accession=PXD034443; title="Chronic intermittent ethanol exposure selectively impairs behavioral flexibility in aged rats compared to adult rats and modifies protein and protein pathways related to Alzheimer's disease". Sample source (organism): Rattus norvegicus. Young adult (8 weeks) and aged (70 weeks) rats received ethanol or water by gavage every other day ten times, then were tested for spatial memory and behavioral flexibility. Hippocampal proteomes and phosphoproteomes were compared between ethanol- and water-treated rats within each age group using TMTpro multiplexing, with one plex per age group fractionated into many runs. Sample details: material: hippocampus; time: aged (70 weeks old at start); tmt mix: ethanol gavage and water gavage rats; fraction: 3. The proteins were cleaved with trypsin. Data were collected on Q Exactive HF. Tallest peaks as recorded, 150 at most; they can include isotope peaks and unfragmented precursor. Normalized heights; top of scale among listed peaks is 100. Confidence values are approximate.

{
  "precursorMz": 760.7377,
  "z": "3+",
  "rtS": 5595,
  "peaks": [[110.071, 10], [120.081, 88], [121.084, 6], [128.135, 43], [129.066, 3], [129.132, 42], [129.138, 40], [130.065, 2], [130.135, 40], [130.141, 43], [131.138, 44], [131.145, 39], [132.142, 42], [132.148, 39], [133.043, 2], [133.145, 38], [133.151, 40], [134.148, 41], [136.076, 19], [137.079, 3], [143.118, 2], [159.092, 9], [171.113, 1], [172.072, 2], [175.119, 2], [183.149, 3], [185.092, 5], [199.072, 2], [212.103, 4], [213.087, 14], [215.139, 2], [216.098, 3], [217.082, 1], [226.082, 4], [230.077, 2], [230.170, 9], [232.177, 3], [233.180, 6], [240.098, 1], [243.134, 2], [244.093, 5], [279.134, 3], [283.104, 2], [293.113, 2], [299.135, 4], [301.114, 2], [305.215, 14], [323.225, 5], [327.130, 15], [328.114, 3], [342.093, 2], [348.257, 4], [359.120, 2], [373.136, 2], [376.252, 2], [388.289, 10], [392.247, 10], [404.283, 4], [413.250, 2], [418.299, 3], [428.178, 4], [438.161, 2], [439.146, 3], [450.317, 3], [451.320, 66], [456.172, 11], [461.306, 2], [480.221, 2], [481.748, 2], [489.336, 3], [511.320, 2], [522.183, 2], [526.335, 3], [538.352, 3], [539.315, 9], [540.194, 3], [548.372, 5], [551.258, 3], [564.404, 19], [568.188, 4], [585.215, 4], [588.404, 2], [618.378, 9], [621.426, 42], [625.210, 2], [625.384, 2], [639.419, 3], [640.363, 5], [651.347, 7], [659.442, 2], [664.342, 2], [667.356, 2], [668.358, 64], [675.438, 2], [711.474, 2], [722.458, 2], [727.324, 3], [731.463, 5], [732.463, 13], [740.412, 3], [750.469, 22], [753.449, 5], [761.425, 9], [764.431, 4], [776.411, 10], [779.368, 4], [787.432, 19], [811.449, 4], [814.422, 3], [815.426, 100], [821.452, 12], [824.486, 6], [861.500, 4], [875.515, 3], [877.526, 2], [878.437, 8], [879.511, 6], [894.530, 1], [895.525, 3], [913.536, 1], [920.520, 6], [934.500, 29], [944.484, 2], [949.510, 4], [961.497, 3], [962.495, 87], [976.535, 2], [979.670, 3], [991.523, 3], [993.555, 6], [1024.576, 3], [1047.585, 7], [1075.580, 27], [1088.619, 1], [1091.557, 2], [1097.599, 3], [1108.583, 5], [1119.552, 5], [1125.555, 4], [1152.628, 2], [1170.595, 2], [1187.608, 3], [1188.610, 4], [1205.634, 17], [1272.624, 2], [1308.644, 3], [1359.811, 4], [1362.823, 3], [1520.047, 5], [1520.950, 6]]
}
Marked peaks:
451.32: y1
564.40: y2
621.43: y3
750.47: y4
879.51: y5
993.56: y6
1108.58: y7
1205.63: y8
392.25: b1
539.32: b2
668.36: b3
815.43: b4
962.50: b5
1075.58: b6
732.46: y4-H2O
861.50: y5-H2O
976.54: y6-NH3
1091.56: y7-NH3
1188.61: y8-NH3
651.35: y9-NH3^2
944.48: b5-H2O
511.32: a2
640.36: a3
787.43: a4
934.50: a5
1047.59: a6
143.12: int. GL-CO
171.11: int. GL
185.09: int. PD-CO
213.09: int. PD
216.10: int. NE-CO
226.08: int. NE-H2O
230.08: int. DN
244.09: int. NE
327.13: int. PDN
359.12: int. DNE
373.14: int. NEE
456.17: int. PDNE
585.22: int. PDNEE
120.08: imm(F)
305.22: whole tag
128.14: tag reporter
129.13: tag reporter
129.14: tag reporter
130.14: tag reporter
130.14: tag reporter
131.14: tag reporter
131.15: tag reporter
132.14: tag reporter
132.15: tag reporter
133.15: tag reporter
133.15: tag reporter
134.15: tag reporter
121.08: imm(F) 13C
Top candidate: [+304.2071]-SFEFFLPDNEEGLK[+304.2071]
How sure: secure
Also possible: none
PTMs: a TMTpro tag on the N-terminus and a TMTpro tag on K14
Calculated monoisotopic mass: 2279.1971 Da
Mass error: -2.6 ppm
Intensity explained: 78%
Bond coverage: 13 of 13
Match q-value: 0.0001
Protein match: 6-phosphofructo-2-kinase/fructose-2,6-bisphosphatase 4 (Pfkfb4, P25114)
Protein positions: 88-101
Species: Rattus norvegicus
Observed mass: 2279.191 Da
Stretches of unproven order: none
Apparently also in the isolation window: [+304.2071]-VSC[+57.0215]LGVTDDGM[+15.9949]AVATGSWDSFLK[+304.2071] (4+, m/z 760.89): y3 711.47, b4 764.43, b5 821.45, y5 913.54, b6 920.52, b10 1308.64